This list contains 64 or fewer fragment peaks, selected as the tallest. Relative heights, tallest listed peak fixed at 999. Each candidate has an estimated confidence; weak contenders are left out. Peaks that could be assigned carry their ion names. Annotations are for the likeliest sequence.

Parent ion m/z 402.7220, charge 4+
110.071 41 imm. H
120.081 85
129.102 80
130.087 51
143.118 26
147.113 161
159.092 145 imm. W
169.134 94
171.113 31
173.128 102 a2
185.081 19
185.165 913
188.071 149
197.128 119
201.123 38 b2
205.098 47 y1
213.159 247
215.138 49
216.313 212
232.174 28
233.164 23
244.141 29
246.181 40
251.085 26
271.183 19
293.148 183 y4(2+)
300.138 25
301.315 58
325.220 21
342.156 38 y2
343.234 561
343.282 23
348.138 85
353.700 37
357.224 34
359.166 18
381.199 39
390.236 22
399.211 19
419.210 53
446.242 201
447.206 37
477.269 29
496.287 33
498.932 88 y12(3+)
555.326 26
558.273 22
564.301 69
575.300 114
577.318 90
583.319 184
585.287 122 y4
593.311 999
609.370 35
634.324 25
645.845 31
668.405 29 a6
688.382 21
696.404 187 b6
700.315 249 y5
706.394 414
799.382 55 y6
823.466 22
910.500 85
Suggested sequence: LSLRPELVDSRHW [0.99]
Modifications: none
Elemental formula: C72H114N22O20
Calculated mass: 1606.8580 Da
Precursor error: +0.6 ppm
Explained intensity: 18%
Cleavages seen: 8 of 12
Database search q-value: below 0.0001
From protein: Solute carrier family 25 member 44 (Slc25a44, Q8BGF9)
Position in protein: 302-314
Protein's organism: Mus musculus
Neutral mass: 1606.859 Da
Order not fixed by the main ion series: L3-E6, S10-R11

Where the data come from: The origin of the sample is Mus musculus. Label-free total protein approach proteomics comparing young (1 month) and aged (22 month) mouse brains. Hippocampus, frontal cortex and cerebellum from five animals per age group were analysed to assess age-related changes in energy metabolism and neurotransmission proteins. Recorded for this sample: strain: C57BL/10J; extract: SDS lysate, MED FASP LysC and trypsin digest. The digestion used trypsin. How were the spectra acquired? On Q Exactive HF, using HCD.